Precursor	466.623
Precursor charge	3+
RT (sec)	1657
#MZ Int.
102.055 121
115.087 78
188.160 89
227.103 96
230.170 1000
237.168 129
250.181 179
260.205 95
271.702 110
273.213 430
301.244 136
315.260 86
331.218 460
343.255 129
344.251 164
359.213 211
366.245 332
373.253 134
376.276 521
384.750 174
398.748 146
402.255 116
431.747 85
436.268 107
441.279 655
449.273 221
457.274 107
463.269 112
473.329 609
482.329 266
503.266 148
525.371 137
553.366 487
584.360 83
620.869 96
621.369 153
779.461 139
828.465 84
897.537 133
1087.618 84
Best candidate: [TMT6plex]-IRAPEEPK[TMT6plex], confident
Mods: a TMT 6/10/11-plex tag on the N-terminus and a TMT 6/10/11-plex tag on K8; Formula: C57[13C]8H110N14[15N]2O17; Monoisotopic mass: 1396.8444 Da; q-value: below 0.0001; Organism: Mus musculus; Measured neutral mass: 1396.847 Da
Peak labels:
- immonium E, 102.055
- whole tag, 230.170
- y2++, 237.168
- b2++, 250.181
- a1, 315.260
- b1, 343.255
- y1, 376.276
- b5++, 398.748
- b6++, 463.269
- y2, 473.329
- b2-NH3, 482.329
- b3-NH3, 553.366
- y3-H2O, 584.360
- b5-NH3, 779.461
- y5, 828.465

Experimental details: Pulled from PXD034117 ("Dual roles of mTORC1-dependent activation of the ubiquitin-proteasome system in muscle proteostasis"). Material from Mus musculus was analysed. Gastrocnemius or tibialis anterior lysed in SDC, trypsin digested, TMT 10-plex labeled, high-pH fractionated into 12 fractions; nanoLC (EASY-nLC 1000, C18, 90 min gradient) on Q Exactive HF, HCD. Sample conditions: material: skeletal muscle. The enzyme used for digestion was trypsin. MS used: Q Exactive HF.